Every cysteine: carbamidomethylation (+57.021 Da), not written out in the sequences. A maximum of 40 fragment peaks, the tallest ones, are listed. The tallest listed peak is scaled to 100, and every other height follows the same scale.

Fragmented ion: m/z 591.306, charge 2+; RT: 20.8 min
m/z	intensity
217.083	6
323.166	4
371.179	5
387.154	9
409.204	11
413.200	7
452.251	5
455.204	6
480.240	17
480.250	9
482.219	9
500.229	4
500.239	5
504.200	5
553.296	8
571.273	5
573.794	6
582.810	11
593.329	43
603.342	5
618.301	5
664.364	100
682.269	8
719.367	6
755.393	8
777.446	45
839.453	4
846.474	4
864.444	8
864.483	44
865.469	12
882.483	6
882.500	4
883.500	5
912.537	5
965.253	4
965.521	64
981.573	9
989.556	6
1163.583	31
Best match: SETSLALADFK
Estimated probability: 0.99
Other contenders: nothing close
Theoretical neutral mass: 1180.5976 Da
Intensity explained: 63%
Protein match: TonB-dependent receptor (CC_0983, Q9A9J7)
Residues: 690-700
Organism: Caulobacter vibrioides
Identified fragments: 409.204: y3, 480.250: y4, 593.329: y5, 664.364: y6, 777.446: y7, 864.483: y8, 965.521: y9, 217.083: b2, 846.474: y8-H2O, 387.154: b4-H2O, 500.239: b5-H2O, 571.273: b6-H2O, 755.393: b8-H2O

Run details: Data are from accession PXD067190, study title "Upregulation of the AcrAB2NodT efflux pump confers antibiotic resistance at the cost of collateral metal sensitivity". The material is from Caulobacter vibrioides. Experimental condition: material: whole cells (total protein fraction). Enzyme: trypsin. Run on timsTOF Pro.